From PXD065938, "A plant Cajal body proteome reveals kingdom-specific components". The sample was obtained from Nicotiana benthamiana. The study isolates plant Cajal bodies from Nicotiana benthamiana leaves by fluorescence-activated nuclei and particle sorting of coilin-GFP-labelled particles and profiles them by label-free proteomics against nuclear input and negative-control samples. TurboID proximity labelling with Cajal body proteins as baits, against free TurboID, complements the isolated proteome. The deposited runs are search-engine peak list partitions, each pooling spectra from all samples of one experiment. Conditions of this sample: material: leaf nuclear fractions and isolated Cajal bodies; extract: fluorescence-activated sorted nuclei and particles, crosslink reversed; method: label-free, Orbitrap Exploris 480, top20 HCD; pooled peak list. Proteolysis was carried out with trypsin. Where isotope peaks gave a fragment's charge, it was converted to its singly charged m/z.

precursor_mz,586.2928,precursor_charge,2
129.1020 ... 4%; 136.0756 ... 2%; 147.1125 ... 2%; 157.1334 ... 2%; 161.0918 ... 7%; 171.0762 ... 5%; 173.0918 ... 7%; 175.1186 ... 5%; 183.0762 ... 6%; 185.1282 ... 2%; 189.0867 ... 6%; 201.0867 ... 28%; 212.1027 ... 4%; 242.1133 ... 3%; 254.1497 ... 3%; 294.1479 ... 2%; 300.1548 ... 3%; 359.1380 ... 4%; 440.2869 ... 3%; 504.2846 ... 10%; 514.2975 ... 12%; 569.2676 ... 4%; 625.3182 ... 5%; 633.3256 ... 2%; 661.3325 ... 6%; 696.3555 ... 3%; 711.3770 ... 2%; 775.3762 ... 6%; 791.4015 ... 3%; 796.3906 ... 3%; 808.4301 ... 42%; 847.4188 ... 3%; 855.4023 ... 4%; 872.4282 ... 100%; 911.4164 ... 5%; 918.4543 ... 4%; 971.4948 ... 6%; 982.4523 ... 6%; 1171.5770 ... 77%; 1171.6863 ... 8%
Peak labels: a2 = 173.0918, y1 = 175.1186, b2-18 = 183.0762, b2 = 201.0867, int(PN) = 212.1027, b3 = 300.1548, int(PNM[+15.9949]) = 359.1380, y4 = 514.2975, y5 = 661.3325, y6-64 = 711.3770, y6 = 775.3762, y7-64 = 808.4301, y7-17 = 855.4023, y7 = 872.4282, y8 = 971.4948, p = 1171.5770
Rank 1: EAVPNM[+15.9949]PLER
Est. probability: 0.99
Theoretical neutral mass: 1170.5703 Da
Mass error: +0.6 ppm
Protein match: Large ribosomal subunit protein uL14c (rpl14, Q3C1L9)
Location: 45-54
Precursor neutral mass: 1170.571 Da